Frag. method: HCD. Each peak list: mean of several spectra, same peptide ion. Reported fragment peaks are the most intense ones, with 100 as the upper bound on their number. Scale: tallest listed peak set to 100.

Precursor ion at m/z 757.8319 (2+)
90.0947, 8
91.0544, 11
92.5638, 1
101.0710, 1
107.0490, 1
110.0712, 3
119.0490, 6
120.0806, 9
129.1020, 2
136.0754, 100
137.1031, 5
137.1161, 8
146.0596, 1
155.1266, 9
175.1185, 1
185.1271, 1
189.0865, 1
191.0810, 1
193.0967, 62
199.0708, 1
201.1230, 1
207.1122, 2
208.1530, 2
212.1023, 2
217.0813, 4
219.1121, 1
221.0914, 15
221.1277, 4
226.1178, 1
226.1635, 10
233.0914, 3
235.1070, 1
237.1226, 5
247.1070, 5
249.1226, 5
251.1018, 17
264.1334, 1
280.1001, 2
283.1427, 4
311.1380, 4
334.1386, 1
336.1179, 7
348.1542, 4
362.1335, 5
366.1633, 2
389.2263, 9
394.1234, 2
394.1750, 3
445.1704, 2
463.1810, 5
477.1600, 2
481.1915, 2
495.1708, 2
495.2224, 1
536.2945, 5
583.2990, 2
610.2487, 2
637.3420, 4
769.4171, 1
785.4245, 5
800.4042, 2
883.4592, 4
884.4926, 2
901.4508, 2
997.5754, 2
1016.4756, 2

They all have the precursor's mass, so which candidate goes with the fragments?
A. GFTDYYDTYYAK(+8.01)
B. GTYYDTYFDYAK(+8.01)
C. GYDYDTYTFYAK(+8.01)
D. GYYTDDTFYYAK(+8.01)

GYDYDTYTFYAK(+8.01) (C). b and y ions matched in the spectrum: 3 for A, 3 for B, 10 for C and 5 for D.

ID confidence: 0.99
Ions assigned:
155.1266  y_1
226.1635  y_2
389.2263  y_3
536.2945  y_4
637.3420  y_5
800.4042  y_6
901.4508  y_7
1016.4756  y_8
221.0914  b_2
336.1179  b_3
137.1161  y_1-H2O
208.1530  y_2-H2O
193.0967  a_2
189.0865  internal DT-CO
199.0708  internal DT-H2O
207.1122  internal YA-CO
217.0813  internal DT
221.1277  internal TF-CO
235.1070  internal YA
249.1226  internal TF
283.1427  internal FY-CO
311.1380  internal FY
348.1542  internal TYT-H2O
366.1633  internal TYT
394.1234  internal DYD
481.1915  internal DTYT
495.1708  internal DYDT
120.0806  F immonium
136.0754  Y immonium